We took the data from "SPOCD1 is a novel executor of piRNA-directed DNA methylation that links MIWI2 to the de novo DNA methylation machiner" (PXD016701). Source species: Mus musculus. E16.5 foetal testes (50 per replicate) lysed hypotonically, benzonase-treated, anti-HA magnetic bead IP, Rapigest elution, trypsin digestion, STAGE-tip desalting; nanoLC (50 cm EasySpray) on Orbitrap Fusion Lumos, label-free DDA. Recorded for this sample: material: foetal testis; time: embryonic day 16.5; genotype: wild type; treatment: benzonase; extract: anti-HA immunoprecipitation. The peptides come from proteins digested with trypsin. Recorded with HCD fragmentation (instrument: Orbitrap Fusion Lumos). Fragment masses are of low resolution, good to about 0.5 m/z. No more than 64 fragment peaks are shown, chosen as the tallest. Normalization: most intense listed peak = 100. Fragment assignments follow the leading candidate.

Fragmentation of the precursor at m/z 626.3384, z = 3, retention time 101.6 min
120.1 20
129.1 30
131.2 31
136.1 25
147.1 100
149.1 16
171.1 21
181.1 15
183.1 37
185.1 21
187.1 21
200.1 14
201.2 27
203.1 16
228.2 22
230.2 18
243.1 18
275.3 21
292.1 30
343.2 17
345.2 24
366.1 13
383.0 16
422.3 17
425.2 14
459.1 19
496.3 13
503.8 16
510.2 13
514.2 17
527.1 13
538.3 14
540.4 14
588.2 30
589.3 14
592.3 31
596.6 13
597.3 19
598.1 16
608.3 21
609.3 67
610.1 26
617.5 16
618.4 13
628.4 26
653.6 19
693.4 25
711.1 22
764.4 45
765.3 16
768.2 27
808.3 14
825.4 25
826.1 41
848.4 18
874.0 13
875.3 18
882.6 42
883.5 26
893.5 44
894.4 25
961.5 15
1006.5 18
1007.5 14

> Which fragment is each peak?
mz,ion
147.1,y1 +K
422.3,y3 +FK
592.3,y5 +GI
693.4,y6 +T
764.4,y7 +A
893.5,y8 +E
1006.5,y9 +L
503.8,y9++
597.3,y11++ +SV
653.6,y12++ +I
711.1,y13++ +D
768.2,y14++ +N
825.4,y15++ +D
882.6,y16++ +N
228.2,b2 +LN
343.2,b3 +D
129.1,y1-H2O
200.1,a2
120.1,imm F
765.3,y7 isotope
894.4,y8 isotope
1007.5,y9 isotope

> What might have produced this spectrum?
1. LNDNDISVLEATGIFKK: firm, 99%

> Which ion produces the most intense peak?
The signal at m/z 147.1 corresponds to y1, namely the last residue (K), charge 1+.

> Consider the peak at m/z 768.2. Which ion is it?
At m/z 768.2 the ion is y14++, which denotes the last 14 residues (NDISVLEATGIFKK), charge 2+.